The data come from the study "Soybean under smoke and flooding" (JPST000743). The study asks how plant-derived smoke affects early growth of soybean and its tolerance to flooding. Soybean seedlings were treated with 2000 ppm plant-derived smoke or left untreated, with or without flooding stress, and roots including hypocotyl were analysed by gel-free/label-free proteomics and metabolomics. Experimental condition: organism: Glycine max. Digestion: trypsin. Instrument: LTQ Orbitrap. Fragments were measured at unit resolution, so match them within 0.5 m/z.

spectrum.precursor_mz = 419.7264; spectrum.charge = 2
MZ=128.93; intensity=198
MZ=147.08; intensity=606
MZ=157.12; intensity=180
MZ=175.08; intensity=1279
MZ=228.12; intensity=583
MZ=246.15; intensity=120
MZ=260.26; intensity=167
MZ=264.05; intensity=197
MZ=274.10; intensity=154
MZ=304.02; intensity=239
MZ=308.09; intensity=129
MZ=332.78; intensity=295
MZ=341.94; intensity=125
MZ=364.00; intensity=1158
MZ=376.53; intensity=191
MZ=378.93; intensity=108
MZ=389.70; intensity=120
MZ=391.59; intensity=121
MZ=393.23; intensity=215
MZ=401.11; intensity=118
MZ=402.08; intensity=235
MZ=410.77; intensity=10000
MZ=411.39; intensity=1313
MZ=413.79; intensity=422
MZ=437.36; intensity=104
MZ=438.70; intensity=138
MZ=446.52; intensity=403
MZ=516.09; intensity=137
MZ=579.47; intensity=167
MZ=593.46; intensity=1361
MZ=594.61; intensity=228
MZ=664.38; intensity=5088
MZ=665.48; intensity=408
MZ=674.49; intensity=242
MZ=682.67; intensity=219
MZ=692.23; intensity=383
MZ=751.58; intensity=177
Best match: SSAFWLK (probable, 90%)
Molecular formula: C41H59N9O10
Calculated monoisotopic mass: 837.4385 Da
Mass error: -0.3 ppm
Bond coverage: 4 of 6
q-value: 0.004
Fragment annotation: 410.77 [precursor-H2O(2+)], 664.38 [y5], 593.46 [y4], 175.08 [b2], 228.12 [b3-H2O], 665.48 [y5+i], 446.52 [y3], 692.23 [b6], 332.78 [y5(2+)], 674.49 [b6-H2O], 594.61 [y4+i], 393.23 [b4]